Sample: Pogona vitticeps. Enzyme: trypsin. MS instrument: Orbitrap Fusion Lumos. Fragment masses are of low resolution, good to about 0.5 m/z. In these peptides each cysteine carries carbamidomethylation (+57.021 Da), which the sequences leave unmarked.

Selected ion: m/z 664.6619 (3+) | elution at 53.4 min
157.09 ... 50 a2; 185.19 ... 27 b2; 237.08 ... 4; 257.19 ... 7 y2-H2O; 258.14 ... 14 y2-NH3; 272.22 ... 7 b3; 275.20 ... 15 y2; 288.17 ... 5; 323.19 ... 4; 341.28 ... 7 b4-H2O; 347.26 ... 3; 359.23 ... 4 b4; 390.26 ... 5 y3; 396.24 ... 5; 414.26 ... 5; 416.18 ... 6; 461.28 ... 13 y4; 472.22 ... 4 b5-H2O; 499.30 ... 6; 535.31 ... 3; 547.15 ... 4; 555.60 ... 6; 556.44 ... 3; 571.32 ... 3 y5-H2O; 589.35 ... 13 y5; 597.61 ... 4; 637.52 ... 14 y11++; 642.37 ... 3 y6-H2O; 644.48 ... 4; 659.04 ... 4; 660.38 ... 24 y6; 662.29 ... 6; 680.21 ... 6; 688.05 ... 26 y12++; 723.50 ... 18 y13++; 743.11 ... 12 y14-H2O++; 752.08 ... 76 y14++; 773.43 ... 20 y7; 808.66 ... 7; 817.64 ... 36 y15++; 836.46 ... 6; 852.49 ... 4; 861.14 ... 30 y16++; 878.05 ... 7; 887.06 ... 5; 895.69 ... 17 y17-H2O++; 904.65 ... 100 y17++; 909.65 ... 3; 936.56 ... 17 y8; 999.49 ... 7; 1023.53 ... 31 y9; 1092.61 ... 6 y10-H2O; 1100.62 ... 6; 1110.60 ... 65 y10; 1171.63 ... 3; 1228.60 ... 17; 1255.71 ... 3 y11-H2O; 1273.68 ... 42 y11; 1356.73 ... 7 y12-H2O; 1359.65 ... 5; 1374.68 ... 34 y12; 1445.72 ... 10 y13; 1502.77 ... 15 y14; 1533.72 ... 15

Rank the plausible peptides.
ALSSMGATYSSYLAKADQK (prob. 0.99)

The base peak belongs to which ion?
The ion y17++ accounts for m/z 904.65: the last 17 residues (SSMGATYSSYLAKADQK), charge 2+.